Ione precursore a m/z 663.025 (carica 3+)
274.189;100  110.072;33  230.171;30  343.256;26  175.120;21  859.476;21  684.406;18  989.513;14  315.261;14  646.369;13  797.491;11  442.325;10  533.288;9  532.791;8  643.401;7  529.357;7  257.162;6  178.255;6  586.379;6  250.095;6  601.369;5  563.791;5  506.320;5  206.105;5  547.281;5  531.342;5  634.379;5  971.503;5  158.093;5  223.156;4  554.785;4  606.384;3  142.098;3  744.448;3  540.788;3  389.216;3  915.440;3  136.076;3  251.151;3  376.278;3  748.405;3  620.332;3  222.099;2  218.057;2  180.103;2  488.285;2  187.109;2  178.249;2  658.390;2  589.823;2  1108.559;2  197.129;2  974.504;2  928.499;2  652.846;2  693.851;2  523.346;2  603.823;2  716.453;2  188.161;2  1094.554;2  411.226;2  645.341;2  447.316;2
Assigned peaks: 110.072 Imm-H, 158.093 y1-NH3, 175.120 y1, 187.109 int VS, 230.171 intact tag, 257.162 y2-NH3, 274.189 y2, 315.261 a1, 343.256 b1, 389.216 y3, 442.325 b2, 488.285 y4, 529.357 b3, 554.785 b9-H2O^2, 563.791 b9^2, 586.379 b4, 601.369 y5, 620.332 b10^2, 643.401 b5, 684.406 y6-CH4SO, 693.851 b11^2, 716.453 a6, 744.448 b6, 748.405 y6, 797.491 y7-CH4SO, 859.476 b7, 1108.559 b9-H2O
Ranked matches: {"(+229.16)-IVSGGTDNH(+15.99)LM(+15.99)LVDVR": 0.40}
Observed mass: 1986.053 Da

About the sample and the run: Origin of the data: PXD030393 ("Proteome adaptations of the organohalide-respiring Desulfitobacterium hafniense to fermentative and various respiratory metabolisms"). Material from Desulfitobacterium hafniense DCB-2 was analysed. Conditions of this sample: strain: DCB-2; material: cells; extract: OFF-Gel peptide fraction; fraction: 05. For digestion, trypsin was used. MS2 spectra: HCD, acquired on Orbitrap Fusion Lumos.